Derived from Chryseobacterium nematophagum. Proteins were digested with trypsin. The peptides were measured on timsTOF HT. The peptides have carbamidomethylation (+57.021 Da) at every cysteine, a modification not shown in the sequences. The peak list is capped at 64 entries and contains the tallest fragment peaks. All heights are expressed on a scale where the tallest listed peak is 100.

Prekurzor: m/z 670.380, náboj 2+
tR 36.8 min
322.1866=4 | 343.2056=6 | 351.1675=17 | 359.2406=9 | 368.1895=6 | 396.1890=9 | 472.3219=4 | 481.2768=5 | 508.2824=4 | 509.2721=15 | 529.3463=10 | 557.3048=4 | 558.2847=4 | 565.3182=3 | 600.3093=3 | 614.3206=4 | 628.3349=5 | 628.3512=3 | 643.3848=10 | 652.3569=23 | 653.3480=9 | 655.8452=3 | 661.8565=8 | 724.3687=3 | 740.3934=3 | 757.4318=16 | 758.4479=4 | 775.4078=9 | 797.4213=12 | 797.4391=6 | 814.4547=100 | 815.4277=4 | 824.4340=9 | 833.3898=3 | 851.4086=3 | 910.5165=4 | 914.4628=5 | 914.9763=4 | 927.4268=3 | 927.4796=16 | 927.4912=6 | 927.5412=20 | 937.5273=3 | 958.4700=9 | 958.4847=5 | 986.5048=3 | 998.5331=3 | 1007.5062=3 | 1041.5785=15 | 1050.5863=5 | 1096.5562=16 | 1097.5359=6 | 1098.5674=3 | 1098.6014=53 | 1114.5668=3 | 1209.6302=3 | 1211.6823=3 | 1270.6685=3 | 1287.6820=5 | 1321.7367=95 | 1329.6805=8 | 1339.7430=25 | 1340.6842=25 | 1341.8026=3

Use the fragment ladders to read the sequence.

Neutral mass 1338.745 Da (precursor m/z 670.380, 2+).

The y series is read from the C-terminus and starts from water plus a proton (19.018):
y(n) 359.2406: +340.2228 = an unresolved gap
y(n) 472.3219: +113.0813 = L/I
y(n) 529.3463: +57.0244 = G
y(n) 643.3848: +114.0385 = N
y(n) 757.4318: +114.0470 = N
y(n) 814.4547: +57.0229 = G
y(n) 927.5412: +113.0865 = L/I
y(n) 1041.5785: +114.0373 = N
y(n) 1098.6014: +57.0229 = G
y(n) 1211.6823: +113.0809 = L/I
Last y ion to whole peptide (MH+): 128.07 = Q

These singly charged ions give only part of the sequence: QLGNLGNNGL<340.2228>. Mass does not tell L from I, so L stands for either.

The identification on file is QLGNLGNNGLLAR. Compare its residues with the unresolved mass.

- LAR: calculated 340.222, observed 340.2228
Whole peptide: calculated 1338.737 Da, measured 1338.745.

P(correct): 99%
Fragment assignments: y3 359.24; y4 472.32; y5 529.35; y6 643.38; y7 757.43; y8 814.45; y9 927.54; y10 1041.58; y11 1098.60; y12 1211.68; y8-NH3 797.42; y9-NH3 910.52; b4-NH3 396.19; b5-H2O 508.28; b5-NH3 509.27; b9-NH3 851.41; p-NH3^2 661.86; p 1339.74